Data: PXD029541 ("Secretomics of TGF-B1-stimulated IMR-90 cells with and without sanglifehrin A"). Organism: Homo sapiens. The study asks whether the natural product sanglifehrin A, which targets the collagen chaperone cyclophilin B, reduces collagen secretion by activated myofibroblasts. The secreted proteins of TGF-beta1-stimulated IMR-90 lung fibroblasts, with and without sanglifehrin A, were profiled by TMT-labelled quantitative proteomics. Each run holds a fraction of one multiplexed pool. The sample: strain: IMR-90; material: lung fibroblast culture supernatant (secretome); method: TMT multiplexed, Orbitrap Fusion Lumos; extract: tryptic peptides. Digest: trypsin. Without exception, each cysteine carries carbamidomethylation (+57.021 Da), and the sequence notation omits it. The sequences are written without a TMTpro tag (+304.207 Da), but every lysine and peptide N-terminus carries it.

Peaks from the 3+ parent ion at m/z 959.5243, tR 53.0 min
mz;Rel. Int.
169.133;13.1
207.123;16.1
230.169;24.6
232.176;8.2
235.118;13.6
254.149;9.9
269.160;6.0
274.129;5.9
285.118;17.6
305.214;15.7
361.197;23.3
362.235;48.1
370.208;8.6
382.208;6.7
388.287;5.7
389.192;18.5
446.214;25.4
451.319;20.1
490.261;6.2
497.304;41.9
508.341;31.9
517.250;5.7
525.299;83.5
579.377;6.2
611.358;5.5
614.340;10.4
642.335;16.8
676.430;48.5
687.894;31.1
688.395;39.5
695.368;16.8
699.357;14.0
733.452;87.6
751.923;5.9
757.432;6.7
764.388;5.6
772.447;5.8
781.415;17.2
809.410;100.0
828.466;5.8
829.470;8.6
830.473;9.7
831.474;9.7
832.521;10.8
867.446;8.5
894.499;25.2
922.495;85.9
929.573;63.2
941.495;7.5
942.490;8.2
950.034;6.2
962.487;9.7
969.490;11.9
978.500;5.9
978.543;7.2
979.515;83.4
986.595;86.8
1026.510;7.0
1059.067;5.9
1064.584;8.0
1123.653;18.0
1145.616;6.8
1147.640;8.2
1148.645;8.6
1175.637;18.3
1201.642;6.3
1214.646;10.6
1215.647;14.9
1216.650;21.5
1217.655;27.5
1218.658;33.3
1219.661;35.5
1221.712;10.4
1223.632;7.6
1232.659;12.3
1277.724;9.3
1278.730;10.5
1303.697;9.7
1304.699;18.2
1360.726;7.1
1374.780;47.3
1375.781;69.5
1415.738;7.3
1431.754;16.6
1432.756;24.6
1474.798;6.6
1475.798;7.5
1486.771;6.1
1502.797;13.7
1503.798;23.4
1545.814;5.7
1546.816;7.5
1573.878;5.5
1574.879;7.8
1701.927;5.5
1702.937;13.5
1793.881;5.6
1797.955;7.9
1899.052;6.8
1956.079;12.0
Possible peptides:
#1 GYP(ox)GNIGPVGAAGAPGPHGPVGPAGK, probability 0.75
Precursor neutral mass: 2875.551 Da
Assignments: 809.410 (b5); 733.452 (y5); 986.595 (y8); 922.495 (b6); 525.299 (b2); 979.515 (b7); 1375.781 (y12 13C); 929.573 (y7); 676.430 (y4); 362.235 (b1); 1374.780 (y12); 497.304 (a2); 688.395 (y12²⁺ 13C); 508.341 (y2); 687.894 (y12²⁺); 1217.655 (b10-H2O 13C3); 446.214 (PGPHG internal); 894.499 (a6); 1432.756 (b13 13C); 1503.798 (b14 13C); 1216.650 (b10-H2O 13C2); 451.319 (y1); 389.192 (PGPH internal); 1175.637 (b9); 1123.653 (y9); 285.118 (P(ox)GN internal); 781.415 (a5); 695.368 (b4); 1431.754 (b13); 207.123 (PH-CO internal); 305.214 (intact tag); 1215.647 (b10-H2O 13C); 1502.797 (b14); 235.118 (PH internal); 1232.659 (b10); 832.521 (y6); 1214.646 (b10-H2O); 1278.730 (y11 13C); 254.149 (GPV internal); 962.487 (b7-NH3); 1303.697 (b11); 1277.724 (y11); 1148.645 (a9 13C); 1147.640 (a9); 1574.879 (y15 13C); 1475.798 (a14 13C); 382.208 (NIGP internal); 1474.798 (a14); 579.377 (y3); 751.923 (y14²⁺); 1701.927 (y17); 1573.878 (y15)